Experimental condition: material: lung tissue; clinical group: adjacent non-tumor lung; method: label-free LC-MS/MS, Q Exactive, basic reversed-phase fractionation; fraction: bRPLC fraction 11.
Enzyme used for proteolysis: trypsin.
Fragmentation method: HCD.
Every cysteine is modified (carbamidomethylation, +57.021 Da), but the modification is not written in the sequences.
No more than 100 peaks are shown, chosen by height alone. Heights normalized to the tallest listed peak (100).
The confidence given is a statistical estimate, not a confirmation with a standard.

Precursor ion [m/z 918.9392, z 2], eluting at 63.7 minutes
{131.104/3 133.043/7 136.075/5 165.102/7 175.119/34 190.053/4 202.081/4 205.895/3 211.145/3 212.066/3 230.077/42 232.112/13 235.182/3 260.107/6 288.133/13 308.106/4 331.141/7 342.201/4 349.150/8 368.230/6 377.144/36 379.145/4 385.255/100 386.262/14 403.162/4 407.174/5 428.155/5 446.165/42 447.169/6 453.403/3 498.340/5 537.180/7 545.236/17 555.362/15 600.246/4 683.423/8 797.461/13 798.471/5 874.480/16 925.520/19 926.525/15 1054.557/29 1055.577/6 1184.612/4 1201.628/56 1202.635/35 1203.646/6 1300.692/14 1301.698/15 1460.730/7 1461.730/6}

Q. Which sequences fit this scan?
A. [Carbamyl]-DAFCVFEQNQGLPLR
Assignment confidence: 0.99

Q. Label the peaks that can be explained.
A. y1+ 175.119, y3+ 385.255, y4+ 498.340, y5+ 555.362, y6+ 683.423, y7+ 797.461, y8+ 925.520, y9+ 1054.557, y10+ 1201.628, y11+ 1300.692, y12+ 1460.730, b2+ 230.077, b3+ 377.144, b4+ 537.180, y3-NH3+ 368.230, y10-NH3+ 1184.612, b2-H2O+ 212.066, a2+ 202.081, a3+ 349.150, internal-LP 211.145, internal-CV-CO 232.112, internal-CV 260.107, internal-FC 308.106, internal-AFC 379.145, internal-FCV 407.174, imm C(cam) 133.043, y3+ M+1 386.262, y7+ M+1 798.471, y8+ M+1 926.525, y10+ M+1 1202.635, y10+ M+2 1203.646, y11+ M+1 1301.698, y12+ M+1 1461.730

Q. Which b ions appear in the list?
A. b2, b3 and b4.

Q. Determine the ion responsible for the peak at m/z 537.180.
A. Assignment for m/z 537.180: b4+, i.e. the first 4 residues (DAFC), charge 1+.

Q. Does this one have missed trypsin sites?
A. Zero missed sites.

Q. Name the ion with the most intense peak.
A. The ion y3+ accounts for m/z 385.255: the last 3 residues (PLR), charge 1+.